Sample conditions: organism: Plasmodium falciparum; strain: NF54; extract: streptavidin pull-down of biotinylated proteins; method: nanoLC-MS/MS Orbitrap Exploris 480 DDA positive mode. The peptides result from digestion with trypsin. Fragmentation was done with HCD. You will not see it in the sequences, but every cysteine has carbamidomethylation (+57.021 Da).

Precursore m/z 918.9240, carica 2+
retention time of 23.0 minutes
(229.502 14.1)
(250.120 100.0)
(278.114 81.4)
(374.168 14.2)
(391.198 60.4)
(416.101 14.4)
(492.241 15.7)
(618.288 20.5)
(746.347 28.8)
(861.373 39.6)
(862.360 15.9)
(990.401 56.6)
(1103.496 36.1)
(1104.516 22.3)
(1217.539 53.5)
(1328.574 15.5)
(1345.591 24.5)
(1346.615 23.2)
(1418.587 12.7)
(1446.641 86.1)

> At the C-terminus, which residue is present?
R (arginine).

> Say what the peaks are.
618.288: y5+, 746.347: y6+ +Q, 861.373: y7+ +D, 990.401: y8+ +E, 1103.496: y9+ +I, 1217.539: y10+ +N, 1345.591: y11+ +Q, 1446.641: y12+ +T, 278.114: b2+ +NY, 391.198: b3+ +I, 492.241: b4+ +T, 1328.574: y11-NH3+, 374.168: b3-NH3+, 250.120: a2+

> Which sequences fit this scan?
1. NYITQNIEDQNEAER, 0.99

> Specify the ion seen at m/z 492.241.
m/z 492.241 represents b4+, namely the first 4 residues (NYIT), charge 1+.

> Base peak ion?
The peak at m/z 250.120 belongs to a2+, i.e. the first 2 residues (NY), charge 1+, minus CO.

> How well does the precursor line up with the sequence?
The mass error is +2.6 ppm, as the calculated m/z is 918.9216.